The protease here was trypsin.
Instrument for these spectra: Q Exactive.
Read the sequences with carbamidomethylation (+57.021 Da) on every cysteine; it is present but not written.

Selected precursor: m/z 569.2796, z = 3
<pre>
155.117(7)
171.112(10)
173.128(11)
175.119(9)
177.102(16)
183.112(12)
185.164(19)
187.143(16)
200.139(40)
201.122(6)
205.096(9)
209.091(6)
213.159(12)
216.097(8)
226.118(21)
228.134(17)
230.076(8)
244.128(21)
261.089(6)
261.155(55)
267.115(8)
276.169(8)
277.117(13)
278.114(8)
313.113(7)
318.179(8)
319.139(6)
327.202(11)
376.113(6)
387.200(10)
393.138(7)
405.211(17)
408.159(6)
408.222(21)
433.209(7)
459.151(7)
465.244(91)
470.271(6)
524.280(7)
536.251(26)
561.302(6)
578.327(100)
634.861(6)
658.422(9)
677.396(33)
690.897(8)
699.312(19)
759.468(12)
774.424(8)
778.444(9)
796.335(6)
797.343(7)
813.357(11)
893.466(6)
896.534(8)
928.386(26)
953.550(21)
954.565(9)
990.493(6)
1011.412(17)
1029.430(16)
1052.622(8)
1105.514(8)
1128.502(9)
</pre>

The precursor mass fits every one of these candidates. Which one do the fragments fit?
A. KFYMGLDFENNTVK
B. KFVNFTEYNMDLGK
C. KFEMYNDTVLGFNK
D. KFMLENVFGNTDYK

It is C, KFEMYNDTVLGFNK. How many b and y ions does each candidate match? 1 for A, 1 for B, 15 for C and 1 for D.

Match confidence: confident
Annotated peaks:
  171.112 internal LG
  173.128 internal TV-CO
  177.102 internal GF-CO
  183.112 internal TV-H2O
  185.164 internal VL-CO
  201.122 internal TV
  205.096 internal GF
  213.159 internal VL
  230.076 internal ND
  244.128 y2-NH3
  261.089 internal EM
  261.155 y2
  276.169 b2
  277.117 internal FE
  278.114 internal YN
  318.179 internal LGF
  319.139 internal GFN
  387.200 b3-H2O
  393.138 internal YND
  405.211 b3
  408.159 internal FEM
  408.222 y3
  465.244 y4
  536.251 b4
  561.302 y5-NH3
  578.327 y5
  677.396 y6
  699.312 b5
  778.444 y7
  796.335 b6-NH3
  813.357 b6
  893.466 y8
  928.386 b7
  990.493 y9-NH3
  1011.412 b8-H2O
  1029.430 b8
  1128.502 b9